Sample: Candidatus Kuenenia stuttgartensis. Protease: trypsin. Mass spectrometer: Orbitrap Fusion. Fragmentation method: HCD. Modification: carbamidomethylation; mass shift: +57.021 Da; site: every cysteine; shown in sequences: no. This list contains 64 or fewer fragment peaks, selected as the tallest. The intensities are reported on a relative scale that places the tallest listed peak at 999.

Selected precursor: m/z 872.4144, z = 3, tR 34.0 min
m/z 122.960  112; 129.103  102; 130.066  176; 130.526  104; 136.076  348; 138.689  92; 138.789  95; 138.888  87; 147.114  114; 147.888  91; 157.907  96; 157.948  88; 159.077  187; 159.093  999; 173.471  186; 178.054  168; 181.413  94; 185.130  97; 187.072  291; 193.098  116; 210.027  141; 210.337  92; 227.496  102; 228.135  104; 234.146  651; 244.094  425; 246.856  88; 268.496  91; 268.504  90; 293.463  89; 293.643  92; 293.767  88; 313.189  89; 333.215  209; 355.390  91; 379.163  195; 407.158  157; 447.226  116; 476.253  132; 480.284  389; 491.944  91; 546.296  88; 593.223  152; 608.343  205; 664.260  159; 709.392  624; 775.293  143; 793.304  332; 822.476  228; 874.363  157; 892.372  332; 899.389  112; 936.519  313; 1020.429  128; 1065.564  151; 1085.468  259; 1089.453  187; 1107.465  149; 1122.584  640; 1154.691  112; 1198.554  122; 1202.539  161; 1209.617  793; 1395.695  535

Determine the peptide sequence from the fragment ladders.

The precursor ion (m/z 872.4144, charge 3+) has a neutral mass of 2614.221 Da.

Start at 19.018 (water plus a proton) and follow the y series from the C-terminus:
y1 147.114: +128.096 = K
y2 234.146: +87.032 = S
y3 333.215: +99.069 = V
y4 480.284: +147.069 = F
y5 608.343: +128.059 = Q
y6 709.392: +101.049 = T
y7 822.476: +113.084 = L/I
y8 936.519: +114.043 = N
y9 1065.564: +129.045 = E
y10 1122.584: +57.020 = G
y11 1209.617: +87.033 = S
y12 1395.695: +186.078 = W
MH+ - last y ion: 1219.53 = a gap, not read here

From a start of one proton (1.007), the b ions read from the N-terminal end:
b? 187.072: +186.065 = a gap that could be W, or A + D, or E + G
b? 244.094: +57.022 = G
b? 407.158: +163.064 = Y
b? 593.223: +186.065 = a gap that could be W, or A + D, or E + G
b? 664.260: +71.037 = A
b? 793.304: +129.044 = E
b? 892.372: +99.068 = V
b? 1020.429: +128.057 = Q
b? 1107.465: +87.036 = S

From b 1107.465, y 1395.695 and the neutral mass: 113.08 = L/I

From these steps alone: [186.065]GY[186.065]AEVQSLWSGENLTQFVSK. L stands for leucine or isoleucine, which have the same mass.

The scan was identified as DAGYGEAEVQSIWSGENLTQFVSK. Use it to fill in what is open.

186.065 Da is DA, whose residues add up to 186.064.
186.065 Da is GE, whose residues add up to 186.064.
The whole peptide comes to 2614.219 Da, against 2614.221 measured.

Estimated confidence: 99%
Peak assignments: 147.114 y1 | 234.146 y2 | 333.215 y3 | 480.284 y4 | 608.343 y5 | 709.392 y6 | 822.476 y7 | 936.519 y8 | 1065.564 y9 | 1122.584 y10 | 1209.617 y11 | 1395.695 y12 | 187.072 b2 | 244.094 b3 | 407.158 b4 | 593.223 b6 | 664.260 b7 | 793.304 b8 | 892.372 b9 | 1020.429 b10 | 1107.465 b11 | 129.103 y1-H2O | 775.293 b8-H2O | 874.363 b9-H2O | 1089.453 b11-H2O | 1202.539 b12-H2O | 159.077 a2 | 379.163 a4 | 228.135 internal-VQ | 476.253 internal-TQFV | 136.076 immonium Y | 159.093 immonium W